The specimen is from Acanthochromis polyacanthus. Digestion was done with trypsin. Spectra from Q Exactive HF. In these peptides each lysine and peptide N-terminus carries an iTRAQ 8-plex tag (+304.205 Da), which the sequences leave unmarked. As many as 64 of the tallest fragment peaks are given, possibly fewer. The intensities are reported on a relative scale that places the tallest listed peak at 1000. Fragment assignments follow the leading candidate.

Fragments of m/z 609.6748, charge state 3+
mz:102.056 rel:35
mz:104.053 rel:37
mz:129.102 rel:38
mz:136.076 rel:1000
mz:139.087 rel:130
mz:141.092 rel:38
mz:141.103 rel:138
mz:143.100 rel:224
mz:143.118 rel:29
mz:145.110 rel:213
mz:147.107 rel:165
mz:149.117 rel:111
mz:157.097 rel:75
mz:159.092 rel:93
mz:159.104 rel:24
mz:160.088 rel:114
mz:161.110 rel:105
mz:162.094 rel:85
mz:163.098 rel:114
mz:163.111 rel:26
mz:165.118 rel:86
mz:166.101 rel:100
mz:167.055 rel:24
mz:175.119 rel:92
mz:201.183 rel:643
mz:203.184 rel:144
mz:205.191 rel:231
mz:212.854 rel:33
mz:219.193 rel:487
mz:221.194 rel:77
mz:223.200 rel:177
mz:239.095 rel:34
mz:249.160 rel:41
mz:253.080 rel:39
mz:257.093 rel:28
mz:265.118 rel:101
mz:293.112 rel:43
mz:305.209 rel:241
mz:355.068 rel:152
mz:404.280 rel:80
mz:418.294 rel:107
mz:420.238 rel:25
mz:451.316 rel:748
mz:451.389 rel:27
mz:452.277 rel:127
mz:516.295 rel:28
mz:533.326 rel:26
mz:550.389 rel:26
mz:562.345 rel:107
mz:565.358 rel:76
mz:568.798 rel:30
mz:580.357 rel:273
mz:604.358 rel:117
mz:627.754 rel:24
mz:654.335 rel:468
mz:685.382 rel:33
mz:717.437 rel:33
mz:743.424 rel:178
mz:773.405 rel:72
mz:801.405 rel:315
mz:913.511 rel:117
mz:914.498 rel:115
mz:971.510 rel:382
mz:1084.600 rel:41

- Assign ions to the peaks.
    451.316 y1 +K
  580.357 y2 +E
  743.424 y3 +Y
  452.277 b1 +F
  654.335 b3 +SD
  801.405 b4 +F
  914.498 b5 +L
  971.510 b6 +G
  1084.600 b7 +L
  562.345 y2-H2O
  420.238 y4-NH3^2
  773.405 a4
  265.118 internal YE-CO
  293.112 internal YE
  102.056 imm E
  136.076 imm Y
  305.209 whole tag

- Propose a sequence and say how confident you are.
  1) FSDFLGLYEK, probability 99%

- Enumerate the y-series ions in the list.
  y1, y2 and y3.